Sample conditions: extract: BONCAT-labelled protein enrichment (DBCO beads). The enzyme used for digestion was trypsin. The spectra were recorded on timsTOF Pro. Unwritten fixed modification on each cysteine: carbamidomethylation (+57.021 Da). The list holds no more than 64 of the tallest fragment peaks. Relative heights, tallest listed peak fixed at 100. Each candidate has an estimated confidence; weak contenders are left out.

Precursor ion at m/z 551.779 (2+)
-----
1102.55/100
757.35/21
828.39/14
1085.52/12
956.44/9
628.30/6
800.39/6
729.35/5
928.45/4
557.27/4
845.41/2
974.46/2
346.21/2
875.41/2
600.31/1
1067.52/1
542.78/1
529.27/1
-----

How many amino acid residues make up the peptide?
A total of 10 residues.

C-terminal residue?
K (lysine).

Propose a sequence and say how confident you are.
  ARAEEAEAQK, probability 0.99

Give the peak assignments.
346.21 = y_3, 529.27 = a_5, 542.78 = p-18^2, 557.27 = b_5, 600.31 = a_6, 628.30 = b_6, 729.35 = a_7, 757.35 = b_7, 800.39 = a_8, 828.39 = b_8, 875.41 = y_8, 928.45 = a_9, 956.44 = b_9, 1102.55 = p

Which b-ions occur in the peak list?
b5, b6, b7, b8 and b9.

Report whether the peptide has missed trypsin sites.
After R2; 1 in total.

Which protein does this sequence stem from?
Plectin (Plec, Q9QXS1), residues 1625 to 1634.